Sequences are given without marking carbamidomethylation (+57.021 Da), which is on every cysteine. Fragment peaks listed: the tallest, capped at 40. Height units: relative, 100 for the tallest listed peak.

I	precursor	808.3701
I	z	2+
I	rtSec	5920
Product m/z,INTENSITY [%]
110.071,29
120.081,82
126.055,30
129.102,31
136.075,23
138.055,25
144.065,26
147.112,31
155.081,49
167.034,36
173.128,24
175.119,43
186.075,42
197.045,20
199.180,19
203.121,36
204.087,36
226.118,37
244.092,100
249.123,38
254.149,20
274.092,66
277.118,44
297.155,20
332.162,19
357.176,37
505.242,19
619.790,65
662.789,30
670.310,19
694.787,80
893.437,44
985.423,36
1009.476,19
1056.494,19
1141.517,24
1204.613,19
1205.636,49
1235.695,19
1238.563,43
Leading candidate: FETPGVMQFSSEEK, probability 90%
Molecular formula: C71H106N16O25S | Monoisotopic mass: 1614.7236 Da | Explained intensity: 30% | Protein: 2-oxoglutarate dehydrogenase-like, mitochondrial (OGDHL, Q9ULD0) | Position in protein: 225-238 | Species: Homo sapiens | Precursor neutral mass: 1614.726 Da
Interpreted peaks:
* 120.081 = F immonium
* 619.790 = y11²⁺
* 277.118 = b2
* 1238.563 = y11
* 249.123 = a2
* 985.423 = y8
* 147.112 = y1
* 129.102 = y1-H2O
* 1141.517 = y10
* 254.149 = internal PGV
* 670.310 = y12²⁺

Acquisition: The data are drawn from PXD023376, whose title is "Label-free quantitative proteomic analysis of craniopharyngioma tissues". Source organism: Homo sapiens. Conditions of this sample: material: tumor tissue; clinical group: adamantinomatous craniopharyngioma. The protease here was trypsin. Fragmentation: HCD; instrument: Q Exactive Plus.